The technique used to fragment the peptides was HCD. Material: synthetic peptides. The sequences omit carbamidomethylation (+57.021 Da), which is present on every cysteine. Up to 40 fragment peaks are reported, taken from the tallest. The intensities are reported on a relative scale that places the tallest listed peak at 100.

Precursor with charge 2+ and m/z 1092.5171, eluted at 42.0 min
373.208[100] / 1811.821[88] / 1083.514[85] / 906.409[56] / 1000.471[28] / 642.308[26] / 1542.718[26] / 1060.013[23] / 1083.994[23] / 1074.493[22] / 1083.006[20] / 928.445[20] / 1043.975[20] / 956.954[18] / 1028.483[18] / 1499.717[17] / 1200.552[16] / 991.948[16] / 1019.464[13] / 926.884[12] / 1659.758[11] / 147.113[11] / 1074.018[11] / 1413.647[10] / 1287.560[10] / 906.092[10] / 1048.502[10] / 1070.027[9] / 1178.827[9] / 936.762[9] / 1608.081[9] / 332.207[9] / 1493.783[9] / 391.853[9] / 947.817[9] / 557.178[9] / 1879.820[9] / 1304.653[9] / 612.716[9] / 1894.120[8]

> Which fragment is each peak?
{"147.113": "y1 +K", "373.208": "y3 +PE", "642.308": "y6 +PGD", "1200.552": "y10", "1499.717": "y12 +WL", "1659.758": "y13 +C", "928.445": "y15^2 +PV", "956.954": "y16^2 +G", "1000.471": "y17^2 +S", "1043.975": "y18^2 +S", "1542.718": "b13", "1811.821": "b16 +PGD", "906.409": "b16^2", "1019.464": "b18^2 +PE", "991.948": "y17-NH3^2", "1083.514": "precursor-H2O^2", "1083.994": "precursor-NH3^2"}

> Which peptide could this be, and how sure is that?
PSSGPVCWLCLREPGDPEK
Estimated probability: 0.99

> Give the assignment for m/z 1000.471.
The ion y17^2 accounts for m/z 1000.471: the last 17 residues (SGPVCWLCLREPGDPEK), charge 2+.